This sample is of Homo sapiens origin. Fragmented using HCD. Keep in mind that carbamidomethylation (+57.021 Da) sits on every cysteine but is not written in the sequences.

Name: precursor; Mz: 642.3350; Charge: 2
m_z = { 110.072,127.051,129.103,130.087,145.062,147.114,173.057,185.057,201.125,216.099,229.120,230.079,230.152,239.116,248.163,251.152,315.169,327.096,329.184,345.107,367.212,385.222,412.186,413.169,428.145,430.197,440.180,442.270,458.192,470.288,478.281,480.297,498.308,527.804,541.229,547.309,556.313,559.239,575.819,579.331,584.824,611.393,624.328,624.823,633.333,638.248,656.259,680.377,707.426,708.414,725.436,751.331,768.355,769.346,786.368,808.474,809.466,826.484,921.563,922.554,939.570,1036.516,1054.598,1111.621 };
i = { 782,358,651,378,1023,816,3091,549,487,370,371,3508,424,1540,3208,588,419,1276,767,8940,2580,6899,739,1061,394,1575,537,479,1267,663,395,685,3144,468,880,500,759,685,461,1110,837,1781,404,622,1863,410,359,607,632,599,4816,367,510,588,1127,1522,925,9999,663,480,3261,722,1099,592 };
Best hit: DGGDLTNLIHTK
Estimated probability: 99%
Molecular formula: C54H90N16O20 | Theoretical neutral mass: 1282.6517 Da | Intensity explained: 91% | Protein match: Adenosylhomocysteinase (AHCY, P23526) | Residues: 131-142 | Organism: Homo sapiens | Order not fixed by the main ion series: none
Identified fragments:
* 147.114 = y1
* 248.163 = y2
* 385.222 = y3
* 498.308 = y4
* 611.393 = y5
* 725.436 = y6
* 826.484 = y7
* 939.570 = y8
* 470.288 = y8^2
* 1054.598 = y9
* 527.804 = y9^2
* 1111.621 = y10
* 556.313 = y10^2
* 584.824 = y11^2
* 173.057 = b2
* 230.079 = b3
* 345.107 = b4
* 458.192 = b5
* 559.239 = b6
* 786.368 = b8
* 1036.516 = b10
* 129.103 = y1-H2O
* 130.087 = y1-NH3
* 230.152 = y2-H2O
* 367.212 = y3-H2O
* 480.297 = y4-H2O
* 707.426 = y6-H2O
* 708.414 = y6-NH3
* 808.474 = y7-H2O
* 921.563 = y8-H2O
* 547.309 = y10-H2O^2
* 575.819 = y11-H2O^2
* 327.096 = b4-H2O
* 440.180 = b5-H2O
* 541.229 = b6-H2O
* 656.259 = b7-NH3
* 768.355 = b8-H2O
* 769.346 = b8-NH3
* 145.062 = a2
* 430.197 = a5
* 633.333 = precursor-H2O^2
* 201.125 = internal DL-CO
* 216.099 = internal TN
* 229.120 = internal DL
* 239.116 = internal HT
* 251.152 = internal IH
* 329.184 = internal LTN
* 442.270 = internal LTNL
* 478.281 = internal NLIH
* 110.072 = immonium H